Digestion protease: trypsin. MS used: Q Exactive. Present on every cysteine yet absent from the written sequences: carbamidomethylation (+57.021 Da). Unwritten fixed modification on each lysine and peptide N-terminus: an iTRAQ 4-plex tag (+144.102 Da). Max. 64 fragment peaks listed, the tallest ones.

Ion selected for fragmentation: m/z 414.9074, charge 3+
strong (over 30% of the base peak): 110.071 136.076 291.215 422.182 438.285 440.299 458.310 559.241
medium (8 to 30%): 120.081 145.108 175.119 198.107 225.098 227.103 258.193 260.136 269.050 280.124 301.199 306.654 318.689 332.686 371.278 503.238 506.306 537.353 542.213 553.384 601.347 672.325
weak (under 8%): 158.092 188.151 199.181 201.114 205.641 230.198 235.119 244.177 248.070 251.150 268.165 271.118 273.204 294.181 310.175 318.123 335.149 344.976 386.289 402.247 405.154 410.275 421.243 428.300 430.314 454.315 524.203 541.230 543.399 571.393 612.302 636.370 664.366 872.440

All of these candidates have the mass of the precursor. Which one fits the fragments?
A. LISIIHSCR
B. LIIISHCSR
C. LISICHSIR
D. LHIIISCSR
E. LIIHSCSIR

Result: A, LISIIHSCR.

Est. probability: 0.99
Identified fragments: 110.071 imm H, 145.108 whole tag, 158.092 y1-NH3, 175.119 y1, 225.098 internal HS, 230.198 a1, 248.070 internal SC, 251.150 internal IH, 258.193 b1, 271.118 y4-H2O 2+, 280.124 y4 2+, 318.123 y2-NH3, 335.149 y2, 371.278 b2, 405.154 y3-NH3, 422.182 y3, 430.314 a3, 440.299 b3-H2O, 458.310 b3, 541.230 y4-H2O, 542.213 y4-NH3, 543.399 a4, 553.384 b4-H2O, 559.241 y4, 571.393 b4, 672.325 y5, 872.440 y7